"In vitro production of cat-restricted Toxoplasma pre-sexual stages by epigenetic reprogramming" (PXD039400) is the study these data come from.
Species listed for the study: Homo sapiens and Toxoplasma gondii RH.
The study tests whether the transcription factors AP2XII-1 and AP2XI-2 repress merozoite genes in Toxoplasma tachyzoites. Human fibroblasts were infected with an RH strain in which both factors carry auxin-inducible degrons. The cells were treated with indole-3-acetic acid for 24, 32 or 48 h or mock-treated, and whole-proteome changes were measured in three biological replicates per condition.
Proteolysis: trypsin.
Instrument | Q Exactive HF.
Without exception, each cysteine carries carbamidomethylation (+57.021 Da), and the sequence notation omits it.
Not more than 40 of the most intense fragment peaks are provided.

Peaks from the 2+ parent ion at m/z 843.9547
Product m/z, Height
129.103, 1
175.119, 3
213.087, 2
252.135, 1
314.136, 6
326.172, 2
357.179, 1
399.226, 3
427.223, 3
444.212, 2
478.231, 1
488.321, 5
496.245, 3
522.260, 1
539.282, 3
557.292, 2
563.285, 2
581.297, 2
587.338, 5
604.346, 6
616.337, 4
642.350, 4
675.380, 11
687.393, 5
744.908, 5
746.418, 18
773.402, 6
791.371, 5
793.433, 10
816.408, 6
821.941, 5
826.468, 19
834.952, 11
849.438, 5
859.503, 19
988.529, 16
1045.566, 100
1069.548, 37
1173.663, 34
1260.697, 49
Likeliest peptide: TPDLSKGELAAGATVTR
Estimated probability: 99%
Chemical formula: C71H123N21O26
Calculated monoisotopic mass: 1685.8948 Da
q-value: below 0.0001
Observed mass: 1685.895 Da
Annotated peaks: y1 175.119; int PD 213.087; b3 314.136; int PDL 326.172; a4 399.226; b4 427.223; b5-18 496.245; y12^2+ 587.338; y6 604.346; b6 642.350; y7 675.380; y14^2+ 687.393; y15^2+ 744.908; y8 746.418; y16^2+ 793.433; prec-18^2+ 834.952; y9 859.503; y11 1045.566; y12 1173.663; y13 1260.697